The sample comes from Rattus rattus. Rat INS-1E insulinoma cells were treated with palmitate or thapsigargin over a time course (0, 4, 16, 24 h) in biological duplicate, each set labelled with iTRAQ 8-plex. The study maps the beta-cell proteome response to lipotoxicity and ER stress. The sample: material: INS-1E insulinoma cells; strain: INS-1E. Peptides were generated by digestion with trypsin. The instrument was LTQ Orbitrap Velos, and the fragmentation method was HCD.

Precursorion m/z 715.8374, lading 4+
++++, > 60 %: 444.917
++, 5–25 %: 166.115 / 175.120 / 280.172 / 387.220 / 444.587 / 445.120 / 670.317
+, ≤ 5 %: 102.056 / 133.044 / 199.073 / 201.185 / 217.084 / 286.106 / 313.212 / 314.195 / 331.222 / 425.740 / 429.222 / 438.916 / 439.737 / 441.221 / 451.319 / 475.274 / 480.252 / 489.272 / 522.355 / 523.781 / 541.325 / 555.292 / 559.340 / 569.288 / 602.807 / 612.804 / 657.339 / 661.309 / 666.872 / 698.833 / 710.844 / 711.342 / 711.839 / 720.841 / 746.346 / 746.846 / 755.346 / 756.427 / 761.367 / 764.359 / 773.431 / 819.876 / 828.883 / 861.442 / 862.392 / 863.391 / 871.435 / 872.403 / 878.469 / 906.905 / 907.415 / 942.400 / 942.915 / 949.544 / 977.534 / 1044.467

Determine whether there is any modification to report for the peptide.
Yes, the peptide bears an iTRAQ 8-plex tag on the N-terminus and carbamidomethylation on C7.

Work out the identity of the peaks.
102.06 (imm. E), 133.04 (imm. C(cam)), 166.12 (y2^2+), 175.12 (y1), 199.07 (DT-18 internal), 217.08 (DT internal), 280.17 (y4^2+), 313.21 (y2-18), 314.20 (y2-17), 331.22 (y2), 387.22 (y6^2+), 429.22 (y3-17), 439.74 (b5^2+), 480.25 (y8^2+), 489.27 (b6^2+), 541.33 (y4-18), 559.34 (y4), 569.29 (b7^2+), 602.81 (y11^2+), 612.80 (b8^2+), 657.34 (y5-17), 661.31 (b9-18^2+), 670.32 (b9^2+), 710.84 (y13^2+), 711.34 (parent-18^4+), 711.84 (b10-18^2+), 720.84 (b10^2+), 755.35 (b11-18^2+), 761.37 (y14^2+), 764.36 (b11^2+), 773.43 (y6), 819.88 (b12-18^2+), 828.88 (b12^2+), 861.44 (b5-17), 862.39 (y16^2+), 863.39 (b13-18^2+), 871.44 (y7-17), 872.40 (b13^2+), 878.47 (b5), 906.91 (b14-18^2+), 907.42 (b14-18^2+ isotope), 942.92 (b15-17^2+), 949.54 (a6), 977.53 (b6), 1044.47 (b17^2+)

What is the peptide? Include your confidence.
[iTRAQ8plex]-SRENSVC[Carbamidomethyl]SDTSESSAADVDIDRR
Certainty: confident
Not ruled out: none